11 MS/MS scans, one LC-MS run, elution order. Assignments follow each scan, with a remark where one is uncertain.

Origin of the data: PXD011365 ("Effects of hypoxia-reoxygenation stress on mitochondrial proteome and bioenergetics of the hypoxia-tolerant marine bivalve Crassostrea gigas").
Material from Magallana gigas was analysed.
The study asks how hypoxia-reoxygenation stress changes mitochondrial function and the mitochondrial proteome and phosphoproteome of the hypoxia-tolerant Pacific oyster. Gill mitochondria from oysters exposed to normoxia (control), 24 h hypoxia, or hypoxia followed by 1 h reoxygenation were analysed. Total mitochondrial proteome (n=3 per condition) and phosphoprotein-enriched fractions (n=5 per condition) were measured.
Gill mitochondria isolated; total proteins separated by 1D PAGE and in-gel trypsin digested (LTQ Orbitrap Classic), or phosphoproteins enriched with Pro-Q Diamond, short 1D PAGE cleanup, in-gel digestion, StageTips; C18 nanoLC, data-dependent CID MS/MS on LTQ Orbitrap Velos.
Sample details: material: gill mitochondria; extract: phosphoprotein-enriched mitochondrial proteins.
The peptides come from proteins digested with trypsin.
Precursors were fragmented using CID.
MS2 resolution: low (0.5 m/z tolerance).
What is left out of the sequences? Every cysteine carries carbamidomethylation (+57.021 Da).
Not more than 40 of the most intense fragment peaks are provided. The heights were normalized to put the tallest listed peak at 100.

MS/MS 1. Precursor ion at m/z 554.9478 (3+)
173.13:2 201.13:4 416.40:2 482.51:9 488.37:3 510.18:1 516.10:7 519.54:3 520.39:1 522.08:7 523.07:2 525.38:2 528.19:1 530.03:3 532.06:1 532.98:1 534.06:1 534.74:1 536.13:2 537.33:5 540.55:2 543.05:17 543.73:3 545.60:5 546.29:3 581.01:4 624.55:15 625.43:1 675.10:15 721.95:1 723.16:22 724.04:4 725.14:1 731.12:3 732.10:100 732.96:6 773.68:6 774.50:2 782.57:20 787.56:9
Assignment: VTNTSNTGGIKEEGQK [90%]
Elemental formula: C67H115N21O28
Calculated monoisotopic mass: 1661.8220 Da
Precursor mass error: -0.3 ppm
Bond coverage: 6 of 15
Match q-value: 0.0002
Interpreted peaks: 581.01: y11++, 624.55: y12++, 675.10: y13++, 732.10: y14++, 488.37: y14+++, 782.57: y15++, 522.08: y15+++, 201.13: b2+, 537.33: b11++, 482.51: y14-H2O+++, 723.16: y14-H2O++ or y14-NH3++

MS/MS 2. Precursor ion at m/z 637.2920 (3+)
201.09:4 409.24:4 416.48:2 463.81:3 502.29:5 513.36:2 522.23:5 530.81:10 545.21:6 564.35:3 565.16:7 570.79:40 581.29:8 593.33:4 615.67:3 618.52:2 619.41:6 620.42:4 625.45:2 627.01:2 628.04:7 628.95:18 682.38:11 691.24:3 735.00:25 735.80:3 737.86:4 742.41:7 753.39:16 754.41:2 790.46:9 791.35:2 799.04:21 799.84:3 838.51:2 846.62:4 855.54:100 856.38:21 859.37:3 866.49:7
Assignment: TVLQSDSGASDSGDEEKGK [90%]
Elemental formula: C75H124N22O36
Calculated monoisotopic mass: 1908.8549 Da
Precursor mass error: -0.4 ppm
Bond coverage: 5 of 18
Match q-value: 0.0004
Interpreted peaks: 691.24: y14++, 735.00: y15++, 799.04: y16++, 855.54: y17++, 570.79: y17+++, 201.09: b2+, 859.37: b9+, 682.38: y14-H2O++

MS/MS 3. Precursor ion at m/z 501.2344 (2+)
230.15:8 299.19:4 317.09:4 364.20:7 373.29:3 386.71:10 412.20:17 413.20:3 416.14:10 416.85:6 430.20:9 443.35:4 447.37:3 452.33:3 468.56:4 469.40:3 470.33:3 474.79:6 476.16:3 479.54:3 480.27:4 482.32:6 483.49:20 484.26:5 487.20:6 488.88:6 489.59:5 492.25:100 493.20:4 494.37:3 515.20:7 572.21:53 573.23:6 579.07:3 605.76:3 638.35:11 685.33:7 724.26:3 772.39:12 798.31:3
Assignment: DNSIGPQDR [99%]
Elemental formula: C39H64N14O17
Calculated monoisotopic mass: 1000.4574 Da
Precursor mass error: -3.1 ppm
Bond coverage: 4 of 8
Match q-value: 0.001
Interpreted peaks: 515.20: y4+, 572.21: y5+, 685.33: y6+, 772.39: y7+, 386.71: y7++, 230.15: b2+, 317.09: b3+, 430.20: b4+, 487.20: b5+, 299.19: b3-H2O+, 412.20: b4-H2O+, 492.25: precursor-H2O++, 573.23: y5+ M+1

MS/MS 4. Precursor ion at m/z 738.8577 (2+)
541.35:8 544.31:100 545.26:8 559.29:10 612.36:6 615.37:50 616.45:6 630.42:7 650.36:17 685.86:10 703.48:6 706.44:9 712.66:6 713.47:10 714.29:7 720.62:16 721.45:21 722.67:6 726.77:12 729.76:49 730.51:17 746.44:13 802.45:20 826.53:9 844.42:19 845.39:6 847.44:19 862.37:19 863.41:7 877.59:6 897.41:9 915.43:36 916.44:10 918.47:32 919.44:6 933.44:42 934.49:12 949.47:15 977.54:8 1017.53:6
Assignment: TAADTVATMAPGNTR [90%]
Elemental formula: C59H101N19O23S
Calculated monoisotopic mass: 1475.7038 Da
Precursor mass error: -2.0 ppm
Bond coverage: 6 of 14
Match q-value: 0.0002
Interpreted peaks: 544.31: y5+, 615.37: y6+, 746.44: y7+, 847.44: y8+, 918.47: y9+, 1017.53: y10+, 559.29: b6+, 630.42: b7+, 862.37: b9+, 933.44: b10+, 541.35: b6-H2O+, 612.36: b7-H2O+, 713.47: b8-H2O+, 844.42: b9-H2O+, 915.43: b10-H2O+, 703.48: a8+, 729.76: precursor-H2O++, 545.26: y5+ M+1, 616.45: y6+ M+1, 845.39: b9-H2O+ M+1, 863.41: b9+ M+1, 916.44: b10-H2O+ M+1, 919.44: y9+ M+1, 934.49: b10+ M+1

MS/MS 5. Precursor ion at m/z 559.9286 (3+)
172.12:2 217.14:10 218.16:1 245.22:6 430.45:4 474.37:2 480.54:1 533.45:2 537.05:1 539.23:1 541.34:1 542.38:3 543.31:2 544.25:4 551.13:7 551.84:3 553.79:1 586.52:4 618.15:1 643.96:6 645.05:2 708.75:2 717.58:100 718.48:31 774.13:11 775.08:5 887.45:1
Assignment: MIFDGQNEMHNTLK [90%]
Elemental formula: C71H112N20O23S2
Calculated monoisotopic mass: 1676.7651 Da
Precursor mass error: -0.6 ppm
Bond coverage: 4 of 13
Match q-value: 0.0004
Interpreted peaks: 586.52: y10++, 643.96: y11++, 717.58: y12++, 774.13: y13++, 245.22: b2+, 217.14: a2+

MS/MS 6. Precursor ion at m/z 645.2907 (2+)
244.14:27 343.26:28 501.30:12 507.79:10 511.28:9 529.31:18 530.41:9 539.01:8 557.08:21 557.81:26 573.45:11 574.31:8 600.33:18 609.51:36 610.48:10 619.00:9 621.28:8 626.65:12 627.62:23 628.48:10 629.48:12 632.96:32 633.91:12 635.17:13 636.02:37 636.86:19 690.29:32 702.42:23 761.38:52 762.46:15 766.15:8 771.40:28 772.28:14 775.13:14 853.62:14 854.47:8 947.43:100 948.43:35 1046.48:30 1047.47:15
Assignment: DQVWADDVDAR [90%]
Elemental formula: C54H80N16O21
Calculated monoisotopic mass: 1288.5684 Da
Precursor mass error: -1.2 ppm
Bond coverage: 4 of 10
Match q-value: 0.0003
Interpreted peaks: 690.29: y6+, 761.38: y7+, 947.43: y8+, 1046.48: y9+, 244.14: b2+, 343.26: b3+, 529.31: b4+, 600.33: b5+, 511.28: b4-H2O+, 501.30: a4+, 636.02: precursor-H2O++, 762.46: y7+ M+1, 948.43: y8+ M+1, 1047.47: y9+ M+1

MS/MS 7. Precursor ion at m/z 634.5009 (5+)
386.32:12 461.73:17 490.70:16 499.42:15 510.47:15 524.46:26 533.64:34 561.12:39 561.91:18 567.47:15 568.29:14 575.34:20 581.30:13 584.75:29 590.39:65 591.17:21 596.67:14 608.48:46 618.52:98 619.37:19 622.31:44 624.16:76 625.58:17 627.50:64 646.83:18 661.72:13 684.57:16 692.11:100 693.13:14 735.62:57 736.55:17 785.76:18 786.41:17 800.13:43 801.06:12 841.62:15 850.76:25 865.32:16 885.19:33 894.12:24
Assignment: SNRPLPQDREEFETSFDTYGYHIPNR [90%]
Elemental formula: C139H202N40O46
Calculated monoisotopic mass: 3167.4697 Da
Precursor mass error: -0.5 ppm
Bond coverage: 5 of 25
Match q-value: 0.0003
Interpreted peaks: 386.32: y3+, 499.42: y4+, 510.47: y8++, 692.11: y11++, 785.76: y13++, 800.13: b13++, 533.64: b13+++, 894.12: b15++, 567.47: y14+++ or b14+++, 618.52: y10++ or y5-H2O+, 735.62: b12++ or y12++, 841.62: b14-H2O++ or y14-H2O++, 850.76: y14++ or b14++

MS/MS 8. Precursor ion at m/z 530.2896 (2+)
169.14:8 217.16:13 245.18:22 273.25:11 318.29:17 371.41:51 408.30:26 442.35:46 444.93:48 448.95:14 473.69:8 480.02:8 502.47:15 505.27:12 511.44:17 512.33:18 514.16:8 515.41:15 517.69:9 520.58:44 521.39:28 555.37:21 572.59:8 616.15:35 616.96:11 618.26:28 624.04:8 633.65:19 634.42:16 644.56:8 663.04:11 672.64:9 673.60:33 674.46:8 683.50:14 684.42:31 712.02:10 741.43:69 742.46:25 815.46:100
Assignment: LMMELPAVR [99%]
Elemental formula: C46H82N12O12S2
Calculated monoisotopic mass: 1058.5617 Da
Precursor mass error: +2.8 ppm
Bond coverage: 5 of 8
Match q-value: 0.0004
Interpreted peaks: 442.35: y4+, 555.37: y5+, 684.42: y6+, 815.46: y7+, 408.30: y7++, 473.69: y8++, 245.18: b2+, 505.27: b4+, 618.26: b5+, 217.16: a2+

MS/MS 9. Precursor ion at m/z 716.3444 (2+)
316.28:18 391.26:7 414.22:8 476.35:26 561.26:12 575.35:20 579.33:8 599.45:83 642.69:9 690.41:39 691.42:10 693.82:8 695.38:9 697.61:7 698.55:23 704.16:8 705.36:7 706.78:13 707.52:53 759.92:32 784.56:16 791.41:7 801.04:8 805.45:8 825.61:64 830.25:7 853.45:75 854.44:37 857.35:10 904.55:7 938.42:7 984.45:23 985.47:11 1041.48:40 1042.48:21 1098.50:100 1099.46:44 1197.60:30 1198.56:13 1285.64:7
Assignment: FSVGGMYDVSEIK [99%]
Elemental formula: C64H98N14O21S
Calculated monoisotopic mass: 1430.6752 Da
Precursor mass error: -0.6 ppm
Bond coverage: 10 of 12
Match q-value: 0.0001
Interpreted peaks: 476.35: y4+, 575.35: y5+, 690.41: y6+, 853.45: y7+, 984.45: y8+, 1041.48: y9+, 1098.50: y10+, 1197.60: y11+, 599.45: y11++, 642.69: y12++, 391.26: b4+, 579.33: b6+, 857.35: b8+, 1285.64: b12+, 316.28: b3-H2O+, 561.26: b6-H2O+, 938.42: b9-H2O+, 707.52: precursor-H2O++, 691.42: y6+ M+1, 854.44: y7+ M+1, 985.47: y8+ M+1, 1042.48: y9+ M+1, 1099.46: y10+ M+1, 1198.56: y11+ M+1

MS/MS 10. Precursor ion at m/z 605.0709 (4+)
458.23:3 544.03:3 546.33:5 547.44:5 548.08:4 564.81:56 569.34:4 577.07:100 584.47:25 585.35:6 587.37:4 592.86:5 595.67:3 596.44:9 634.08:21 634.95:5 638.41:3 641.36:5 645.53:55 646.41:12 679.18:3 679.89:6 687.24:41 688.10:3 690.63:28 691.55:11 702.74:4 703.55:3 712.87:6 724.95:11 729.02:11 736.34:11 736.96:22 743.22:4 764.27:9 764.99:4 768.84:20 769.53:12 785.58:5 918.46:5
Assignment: LPAVDLFEKDPGGKVNSGELFGK [90%]
Elemental formula: C110H173N27O34
Calculated monoisotopic mass: 2416.2638 Da
Precursor mass error: -3.9 ppm
Bond coverage: 2 of 22
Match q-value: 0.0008
Interpreted peaks: 645.53: y13++, 768.84: y22+++, 564.81: b10++

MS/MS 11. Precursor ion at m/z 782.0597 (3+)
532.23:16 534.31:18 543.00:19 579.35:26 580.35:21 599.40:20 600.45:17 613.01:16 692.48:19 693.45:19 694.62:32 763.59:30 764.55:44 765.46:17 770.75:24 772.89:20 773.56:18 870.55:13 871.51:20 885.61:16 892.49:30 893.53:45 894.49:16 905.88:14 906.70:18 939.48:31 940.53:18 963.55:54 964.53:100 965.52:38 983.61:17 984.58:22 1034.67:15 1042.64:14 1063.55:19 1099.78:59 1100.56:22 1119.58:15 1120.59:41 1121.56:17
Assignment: FNAQAPATVIAASYYELQQMK [60%]
Interpreted peaks: 534.31: y4+, 939.48: y7+, 772.89: y13++, 532.23: b5+, 543.00: b11++, 905.88: b17++, 1099.78: b20++, 613.01: b13-H2O++, 694.62: b14-H2O++, 940.53: y7+ M+1